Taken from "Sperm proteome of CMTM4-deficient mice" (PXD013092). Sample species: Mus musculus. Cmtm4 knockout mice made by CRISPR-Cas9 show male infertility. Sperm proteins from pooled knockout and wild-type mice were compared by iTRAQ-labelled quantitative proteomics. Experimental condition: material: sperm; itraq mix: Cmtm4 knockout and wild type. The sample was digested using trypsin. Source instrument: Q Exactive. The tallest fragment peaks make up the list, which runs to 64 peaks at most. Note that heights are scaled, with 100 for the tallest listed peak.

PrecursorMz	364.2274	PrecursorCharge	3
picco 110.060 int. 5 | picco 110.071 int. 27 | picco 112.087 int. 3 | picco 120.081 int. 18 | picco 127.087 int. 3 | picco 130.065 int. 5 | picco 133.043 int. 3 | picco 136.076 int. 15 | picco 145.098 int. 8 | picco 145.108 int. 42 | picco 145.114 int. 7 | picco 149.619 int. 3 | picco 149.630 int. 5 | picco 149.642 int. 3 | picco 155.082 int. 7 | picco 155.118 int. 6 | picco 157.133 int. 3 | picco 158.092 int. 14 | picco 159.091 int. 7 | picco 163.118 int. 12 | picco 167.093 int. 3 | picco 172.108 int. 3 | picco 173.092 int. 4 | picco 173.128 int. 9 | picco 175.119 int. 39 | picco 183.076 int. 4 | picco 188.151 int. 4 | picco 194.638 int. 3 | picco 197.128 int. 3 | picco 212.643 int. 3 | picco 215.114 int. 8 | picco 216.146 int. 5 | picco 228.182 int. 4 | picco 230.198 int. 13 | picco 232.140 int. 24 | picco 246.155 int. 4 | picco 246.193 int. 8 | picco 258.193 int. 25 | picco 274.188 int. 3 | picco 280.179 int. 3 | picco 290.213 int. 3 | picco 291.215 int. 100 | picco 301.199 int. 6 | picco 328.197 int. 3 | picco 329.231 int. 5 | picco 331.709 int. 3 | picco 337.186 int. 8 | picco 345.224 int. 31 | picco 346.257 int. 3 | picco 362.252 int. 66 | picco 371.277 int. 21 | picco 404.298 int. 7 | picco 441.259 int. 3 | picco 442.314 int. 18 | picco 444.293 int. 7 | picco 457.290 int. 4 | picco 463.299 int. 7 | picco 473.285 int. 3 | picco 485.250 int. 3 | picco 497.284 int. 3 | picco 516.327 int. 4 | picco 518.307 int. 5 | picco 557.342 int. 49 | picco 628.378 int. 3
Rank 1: (+144.10)-ILADATAK(+144.10) [very strong]
Elemental formula: C43[13C]6H87N11[15N]2O14; Intensity explained: 55%; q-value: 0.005; Organism: Mus musculus; Order not shown by the fragments: none
Peak labels: 291.215 [y1], 362.252 [y2], 557.342 [b4], 145.108 [cleaved tag], 345.224 [y2-NH3], 258.193 [b1], 371.277 [b2], 442.314 [b3], 230.198 [a1], 145.098 [int(AT-CO)], 463.299 [y3], 155.082 [int(AT-H2O)], 173.092 [int(AT)], 516.327 [y4-H2O], 274.188 [y1-NH3], 628.378 [b5]